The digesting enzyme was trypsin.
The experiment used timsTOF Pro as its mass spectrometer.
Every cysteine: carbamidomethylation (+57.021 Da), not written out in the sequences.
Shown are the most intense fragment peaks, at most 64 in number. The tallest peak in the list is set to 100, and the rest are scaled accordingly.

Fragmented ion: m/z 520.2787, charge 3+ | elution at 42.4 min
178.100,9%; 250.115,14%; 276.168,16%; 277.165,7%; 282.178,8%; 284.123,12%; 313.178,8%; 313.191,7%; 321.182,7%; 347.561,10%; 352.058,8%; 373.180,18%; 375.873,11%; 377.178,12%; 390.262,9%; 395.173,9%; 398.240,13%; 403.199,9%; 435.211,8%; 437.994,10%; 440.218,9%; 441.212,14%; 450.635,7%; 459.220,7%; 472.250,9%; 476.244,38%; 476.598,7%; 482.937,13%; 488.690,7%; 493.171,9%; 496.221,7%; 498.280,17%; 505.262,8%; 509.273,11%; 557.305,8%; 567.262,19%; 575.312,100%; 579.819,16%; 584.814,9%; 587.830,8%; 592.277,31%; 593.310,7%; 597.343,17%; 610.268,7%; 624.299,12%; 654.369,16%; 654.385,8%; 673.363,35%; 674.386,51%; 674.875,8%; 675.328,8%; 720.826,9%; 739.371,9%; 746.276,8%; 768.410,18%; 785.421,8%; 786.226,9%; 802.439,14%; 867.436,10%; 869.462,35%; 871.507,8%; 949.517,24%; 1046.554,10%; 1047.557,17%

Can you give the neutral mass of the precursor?
That works out to 1557.814 Da: (m/z − 1.00728) × 3.

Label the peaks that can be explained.
276.168 y2 | 284.123 b3 | 398.240 int(PATK) | 459.220 y4-NH3 | 472.250 int(PFQV) | 476.244 y4 | 557.305 y5-H2O | 575.312 y5 | 587.830 y10++ | 674.386 y6 | 739.371 b7-H2O | 785.421 y7-NH3 | 802.439 y7 | 867.436 b8-H2O | 949.517 y8 | 1046.554 y9

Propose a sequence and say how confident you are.
DPATKPFQVVAETR
Certainty: 99%